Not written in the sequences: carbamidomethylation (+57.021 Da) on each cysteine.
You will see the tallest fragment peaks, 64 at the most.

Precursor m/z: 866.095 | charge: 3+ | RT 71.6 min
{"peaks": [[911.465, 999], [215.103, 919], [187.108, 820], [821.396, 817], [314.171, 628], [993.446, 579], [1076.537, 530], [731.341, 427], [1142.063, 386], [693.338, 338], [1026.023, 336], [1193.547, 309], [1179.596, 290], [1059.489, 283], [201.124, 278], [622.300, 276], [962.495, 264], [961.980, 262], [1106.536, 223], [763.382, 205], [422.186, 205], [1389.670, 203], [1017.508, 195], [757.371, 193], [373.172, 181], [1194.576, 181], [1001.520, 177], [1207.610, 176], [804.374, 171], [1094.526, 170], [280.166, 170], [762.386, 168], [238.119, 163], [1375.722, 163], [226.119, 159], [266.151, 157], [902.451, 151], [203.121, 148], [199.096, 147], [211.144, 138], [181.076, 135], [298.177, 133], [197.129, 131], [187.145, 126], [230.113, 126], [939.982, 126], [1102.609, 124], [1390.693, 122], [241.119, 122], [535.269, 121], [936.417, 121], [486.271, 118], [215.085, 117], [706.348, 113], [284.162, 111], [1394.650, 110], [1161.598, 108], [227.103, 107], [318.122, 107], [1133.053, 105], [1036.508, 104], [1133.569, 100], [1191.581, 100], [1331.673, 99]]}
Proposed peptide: unknown
Measured neutral mass: 2595.263 Da

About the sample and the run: The proteins were cleaved with trypsin. Fragment spectra were generated by HCD and measured on Q Exactive.